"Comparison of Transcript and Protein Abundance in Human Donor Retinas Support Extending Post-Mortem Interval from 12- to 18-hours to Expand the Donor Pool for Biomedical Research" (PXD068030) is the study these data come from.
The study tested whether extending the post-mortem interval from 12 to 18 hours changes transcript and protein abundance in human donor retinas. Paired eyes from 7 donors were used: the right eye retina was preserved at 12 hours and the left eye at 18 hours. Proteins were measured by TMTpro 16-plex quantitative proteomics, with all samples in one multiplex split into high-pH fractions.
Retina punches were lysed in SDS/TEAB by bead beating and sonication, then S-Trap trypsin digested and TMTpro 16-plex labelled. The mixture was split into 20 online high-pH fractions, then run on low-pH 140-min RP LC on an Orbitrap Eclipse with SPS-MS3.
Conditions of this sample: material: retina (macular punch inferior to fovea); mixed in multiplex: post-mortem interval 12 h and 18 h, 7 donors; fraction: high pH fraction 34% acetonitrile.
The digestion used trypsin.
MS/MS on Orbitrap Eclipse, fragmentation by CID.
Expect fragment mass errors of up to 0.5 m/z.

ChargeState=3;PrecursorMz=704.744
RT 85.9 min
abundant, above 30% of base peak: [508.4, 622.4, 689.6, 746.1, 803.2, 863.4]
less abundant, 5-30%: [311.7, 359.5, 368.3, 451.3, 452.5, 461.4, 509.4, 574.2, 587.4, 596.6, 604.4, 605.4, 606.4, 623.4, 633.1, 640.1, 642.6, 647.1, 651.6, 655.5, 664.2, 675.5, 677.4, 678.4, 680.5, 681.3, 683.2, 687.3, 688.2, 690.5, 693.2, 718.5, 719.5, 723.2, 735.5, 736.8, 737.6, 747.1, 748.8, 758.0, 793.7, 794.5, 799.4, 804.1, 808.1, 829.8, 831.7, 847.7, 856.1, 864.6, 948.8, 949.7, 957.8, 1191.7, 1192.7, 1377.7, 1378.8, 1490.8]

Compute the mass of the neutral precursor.
2111.210 Da, found by subtracting 1.00728 from the m/z and multiplying the difference by 3.

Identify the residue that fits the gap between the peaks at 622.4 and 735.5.
Measured gap 113.1 versus residue mass 113.1: a match to leucine or isoleucine (L/I).

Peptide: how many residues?
The peptide is 16 residues long.

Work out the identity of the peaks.
ion	m/z
y1 +K(tmtpro)	451.3
y2 +G	508.4
y3 +N	622.4
y3^2	311.7
y4 +L	735.5
y5^2 +W	461.4
y8^2 +HQD	651.6
y11^2 +TVL	808.1
y14^2 +SVL	957.8
b11	1191.7
b11^2	596.6
b12 +W	1377.7
b12^2	689.6
b13 +L	1490.8
b13^2	746.1
b14^2 +N	803.2
b15^2 +G	831.7
y3-H2O	604.4
y3-NH3	605.4
y4-NH3	718.5
y8-H2O^2	642.6
b11-H2O^2	587.4
b7-H2O or b12-H2O^2	680.5
y2 M+1	509.4
y3-NH3 M+1	606.4
y3 M+1	623.4
y4-NH3 M+1	719.5
b11 M+1	1192.7
b12 M+1	1378.8

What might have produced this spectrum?
VVSVLTVLHQDWLNGK(tmtpro)
P(correct): 99%

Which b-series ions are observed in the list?
b11, b12, b13, b14 and b15.

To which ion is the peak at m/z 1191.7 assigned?
Ion b11 is the peak at m/z 1191.7: the first 11 residues (VVSVLTVLHQD), charge 1+.

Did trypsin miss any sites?
Zero.